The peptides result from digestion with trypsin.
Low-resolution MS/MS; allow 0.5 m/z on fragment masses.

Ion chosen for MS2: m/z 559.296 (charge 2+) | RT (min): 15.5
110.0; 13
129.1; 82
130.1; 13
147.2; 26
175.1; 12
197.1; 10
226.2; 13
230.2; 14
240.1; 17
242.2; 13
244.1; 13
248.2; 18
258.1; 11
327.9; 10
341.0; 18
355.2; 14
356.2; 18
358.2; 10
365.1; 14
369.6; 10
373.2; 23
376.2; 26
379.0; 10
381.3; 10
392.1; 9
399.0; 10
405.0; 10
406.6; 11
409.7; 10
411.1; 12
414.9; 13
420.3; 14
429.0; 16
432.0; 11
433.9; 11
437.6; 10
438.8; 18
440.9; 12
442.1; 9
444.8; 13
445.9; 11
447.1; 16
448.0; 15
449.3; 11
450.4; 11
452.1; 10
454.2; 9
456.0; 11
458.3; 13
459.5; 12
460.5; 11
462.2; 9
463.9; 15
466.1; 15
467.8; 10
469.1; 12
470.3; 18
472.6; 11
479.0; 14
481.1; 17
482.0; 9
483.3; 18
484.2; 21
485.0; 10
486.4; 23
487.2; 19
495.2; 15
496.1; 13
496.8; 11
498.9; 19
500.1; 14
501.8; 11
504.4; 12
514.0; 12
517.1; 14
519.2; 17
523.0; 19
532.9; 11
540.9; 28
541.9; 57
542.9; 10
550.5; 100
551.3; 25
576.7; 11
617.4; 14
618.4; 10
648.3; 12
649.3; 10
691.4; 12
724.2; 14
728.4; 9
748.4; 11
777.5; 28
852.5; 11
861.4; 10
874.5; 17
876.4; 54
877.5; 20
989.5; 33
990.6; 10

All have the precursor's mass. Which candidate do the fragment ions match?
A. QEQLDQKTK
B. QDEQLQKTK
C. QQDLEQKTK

B = QDEQLQKTK. b and y ions that find a matching peak: 9 for A, 12 for B and 9 for C.

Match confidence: confident, 99%
Assigned peaks:
147.2 → y1
248.2 → y2
376.2 → y3
504.4 → y4
617.4 → y5
874.5 → y7
989.5 → y8
244.1 → b2
129.1 → y1-H2O
230.2 → y2-H2O
728.4 → y6-NH3
226.2 → b2-H2O
356.2 → b3-NH3
484.2 → b4-NH3
373.2 → b3 or y6^2+
550.5 → prec-H2O^2+
990.6 → y8 13C